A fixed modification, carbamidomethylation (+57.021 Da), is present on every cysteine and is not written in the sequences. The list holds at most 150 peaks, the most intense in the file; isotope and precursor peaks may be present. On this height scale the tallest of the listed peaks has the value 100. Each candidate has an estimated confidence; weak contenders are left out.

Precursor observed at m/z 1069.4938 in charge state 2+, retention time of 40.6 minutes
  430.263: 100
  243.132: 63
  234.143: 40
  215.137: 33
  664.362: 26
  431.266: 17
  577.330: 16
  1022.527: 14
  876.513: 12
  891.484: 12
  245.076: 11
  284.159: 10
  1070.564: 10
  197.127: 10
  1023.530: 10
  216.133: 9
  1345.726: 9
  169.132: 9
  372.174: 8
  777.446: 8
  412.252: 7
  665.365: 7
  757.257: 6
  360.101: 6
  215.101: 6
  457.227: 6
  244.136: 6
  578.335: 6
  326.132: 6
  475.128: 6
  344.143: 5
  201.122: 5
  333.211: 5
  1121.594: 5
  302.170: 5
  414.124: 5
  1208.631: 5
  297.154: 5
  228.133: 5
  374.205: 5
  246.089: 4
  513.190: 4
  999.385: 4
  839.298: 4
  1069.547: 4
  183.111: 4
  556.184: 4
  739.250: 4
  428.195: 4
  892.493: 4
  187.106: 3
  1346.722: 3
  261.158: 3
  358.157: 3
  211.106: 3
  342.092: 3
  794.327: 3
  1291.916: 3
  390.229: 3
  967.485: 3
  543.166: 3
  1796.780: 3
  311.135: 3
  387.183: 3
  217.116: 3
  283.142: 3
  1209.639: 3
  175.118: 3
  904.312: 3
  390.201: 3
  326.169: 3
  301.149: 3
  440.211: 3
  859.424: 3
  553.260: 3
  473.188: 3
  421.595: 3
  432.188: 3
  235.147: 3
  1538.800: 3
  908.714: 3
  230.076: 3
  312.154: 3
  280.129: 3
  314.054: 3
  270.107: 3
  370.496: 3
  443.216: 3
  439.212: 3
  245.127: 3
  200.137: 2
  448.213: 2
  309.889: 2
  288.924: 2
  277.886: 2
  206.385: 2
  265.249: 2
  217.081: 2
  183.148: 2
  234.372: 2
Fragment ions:
430.263 → y4
243.132 → b2
234.143 → y2
215.137 → a2
664.362 → y6
431.266 → y4 isotope
577.330 → y5
1022.527 → y9
891.484 → y8
245.076 → int. DE
284.159 → int. PVS
197.127 → int. PV
1023.530 → y9 isotope
216.133 → y2-H2O
169.132 → int. PV-CO
777.446 → y7
412.252 → y4-H2O
665.365 → y6 isotope
360.101 → int. DED
215.101 → int. VD
457.227 → b4
244.136 → b2 isotope
578.335 → y5 isotope
326.132 → int. EVD-H2O
475.128 → int. DEDD
344.143 → int. EVD
201.122 → int. IS
333.211 → y3
1121.594 → y10
1208.631 → y11
228.133 → int. NI
246.089 → int. MN
999.385 → b9-H2O
183.111 → int. IS-H2O
892.493 → y8 isotope
187.106 → int. SV
342.092 → int. DED-H2O
1796.780 → y16
217.116 → y2-NH3
1209.639 → y11 isotope
301.149 → int. NSV
473.188 → int. EVDE
432.188 → int. NSVM
235.147 → y2 isotope
230.076 → int. DN
439.212 → b4-H2O
245.127 → int. FP
200.137 → int. NI-CO
217.081 → int. DE-CO
Candidates:
1) IEVDEDDNSVMNISFPVSK	99%
Theoretical neutral mass: 2136.9885 Da
Precursor error: -7.2 ppm
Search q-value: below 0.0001
Protein match: Probable ATP-binding protein YbiT (Fjoh_1860, A5FIR9)
Position in protein: 303-321
Organism: Flavobacterium johnsoniae
Measured neutral mass: 2136.973 Da

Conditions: Sample from Flavobacterium johnsoniae UW101. Sample conditions: strain: UW101; material: soluble fraction; extract: SDS-PAGE gel bands, trypsin digest. Digested with trypsin. Acquisition was done on Orbitrap Fusion Lumos.